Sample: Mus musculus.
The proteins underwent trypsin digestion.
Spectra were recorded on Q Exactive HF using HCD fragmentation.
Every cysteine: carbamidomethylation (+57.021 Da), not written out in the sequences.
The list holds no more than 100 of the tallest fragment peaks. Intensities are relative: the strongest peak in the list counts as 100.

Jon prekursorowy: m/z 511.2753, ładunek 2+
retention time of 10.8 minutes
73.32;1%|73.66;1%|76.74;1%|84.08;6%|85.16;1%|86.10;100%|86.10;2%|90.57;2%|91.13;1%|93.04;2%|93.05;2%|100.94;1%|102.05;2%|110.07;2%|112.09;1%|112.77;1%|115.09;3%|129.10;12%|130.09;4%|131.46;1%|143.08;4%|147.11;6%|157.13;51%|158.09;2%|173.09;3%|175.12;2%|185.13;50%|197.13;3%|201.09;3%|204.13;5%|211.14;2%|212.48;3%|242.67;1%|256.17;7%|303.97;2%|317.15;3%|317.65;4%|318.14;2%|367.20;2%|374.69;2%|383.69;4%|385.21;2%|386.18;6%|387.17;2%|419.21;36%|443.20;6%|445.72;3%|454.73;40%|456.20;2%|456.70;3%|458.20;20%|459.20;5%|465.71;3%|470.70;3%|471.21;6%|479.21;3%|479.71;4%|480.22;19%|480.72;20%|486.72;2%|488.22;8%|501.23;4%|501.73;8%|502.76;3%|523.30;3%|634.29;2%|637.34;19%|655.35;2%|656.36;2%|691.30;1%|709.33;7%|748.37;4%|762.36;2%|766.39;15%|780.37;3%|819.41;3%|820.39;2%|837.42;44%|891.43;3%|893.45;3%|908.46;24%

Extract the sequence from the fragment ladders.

Precursor m/z 511.2753 at 2+ works out to 1020.536 Da neutral mass.

y series | from C-terminus | start H2O + H+ (19.018):
y1 147.11: +128.09 = K
y2 204.13: +57.02 = G
y3 367.20: +163.07 = Y
y4 523.30: +156.10 = R
y5 637.34: +114.04 = N
y6 766.39: +129.05 = E
y7 837.42: +71.03 = A
y8 908.46: +71.04 = A
Difference between MH+ and the last y ion: 113.08 = L/I

The b-ion series, read from the N-terminus, with a start of 1.007 (one proton):
b2 185.13: +184.12 = a gap (could be A + L/I, in either order)
b3 256.17: +71.04 = A
b4 385.21: +129.04 = E
b6 655.35: +270.14 = a gap (could be N + R, in either order)
From the final b ion to the whole peptide (MH+ minus water): 348.18 = residues left unassigned

The sequence assigned to this spectrum is IAAENRYGK, and its computed mass is 1020.535 Da. Telling L from I takes more than these masses.

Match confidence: 0.99
Ions assigned: imm. K-NH3 (84.08), imm. L/I (86.10), imm. E (102.05), imm. R-NH3 (112.09), int AA-CO (115.09), y1-H2O+ (129.10), y1-NH3+ (130.09), int AA (143.08), y1+ (147.11), a2+ (157.13), int AE-CO (173.09), b2+ (185.13), int AE (201.09), y2+ (204.13), b3+ (256.17), y3+ (367.20), y6-H2O++ (374.69), y6++ (383.69), b4+ (385.21), y7++ (419.21), y8-H2O++ (445.72), y8++ (454.73), precursor-NH3++ (502.76), y4+ (523.30), y5+ (637.34), b6+ (655.35), y6-H2O+ (748.37), y6+ (766.39), y7-H2O+ (819.41), y7-NH3+ (820.39), y7+ (837.42), y8-NH3+ (891.43), y8+ (908.46)